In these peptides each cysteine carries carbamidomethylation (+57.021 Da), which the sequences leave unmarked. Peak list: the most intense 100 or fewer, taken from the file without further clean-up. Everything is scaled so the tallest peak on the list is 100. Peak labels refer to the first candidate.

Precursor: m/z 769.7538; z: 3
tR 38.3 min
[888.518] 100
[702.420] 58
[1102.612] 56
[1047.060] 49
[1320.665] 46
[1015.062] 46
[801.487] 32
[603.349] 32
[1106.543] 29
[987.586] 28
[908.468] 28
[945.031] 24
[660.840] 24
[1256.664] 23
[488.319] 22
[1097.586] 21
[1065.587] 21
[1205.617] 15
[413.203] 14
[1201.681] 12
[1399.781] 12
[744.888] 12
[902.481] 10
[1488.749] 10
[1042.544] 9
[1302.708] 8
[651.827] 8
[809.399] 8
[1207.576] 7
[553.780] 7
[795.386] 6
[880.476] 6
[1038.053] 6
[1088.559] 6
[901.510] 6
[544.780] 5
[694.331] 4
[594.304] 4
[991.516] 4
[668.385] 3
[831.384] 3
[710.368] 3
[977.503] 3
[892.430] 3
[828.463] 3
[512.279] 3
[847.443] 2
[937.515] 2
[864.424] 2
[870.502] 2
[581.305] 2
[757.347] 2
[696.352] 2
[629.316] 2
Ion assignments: 488.319 y4, 603.349 y5, 702.420 y6, 801.487 y7, 888.518 y8, 987.586 y9, 1102.612 y10, 1201.681 y11, 1399.781 y13, 901.510 y16^2, 945.031 y17^2, 1047.060 y19^2, 1097.586 y20^2, 809.399 b7, 908.468 b8, 1320.665 b12, 660.840 b12^2, 710.368 b13^2, 870.502 y8-H2O, 1015.062 y19-CH4SO^2, 1038.053 y19-H2O^2, 1065.587 y20-CH4SO^2, 1088.559 b10-H2O, 544.780 b10-H2O^2, 1256.664 b12-CH4SO, 651.827 b12-H2O^2, 1488.749 b14-H2O, 744.888 b14-H2O^2, 880.476 a8, 413.203 internal PTVD
Top hit: LTGM[+15.9949]SFRVPTVDVSVVDLTVR, 0.99
Elemental formula: C101H171N27O32S
Calculated monoisotopic mass: 2306.2304 Da
Explained intensity: 84%
Cleavages seen: 14 of 20
Residues the ladder does not order: G3-M4, F6-R7, P9-T10, L18-R21

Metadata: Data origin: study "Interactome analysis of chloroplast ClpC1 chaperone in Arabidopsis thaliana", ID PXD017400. Source organism: Arabidopsis thaliana. Conditions of this sample: material: rosette leaf, StrepTactin affinity eluate. Cleavage enzyme: trypsin. Spectrometer: Q Exactive.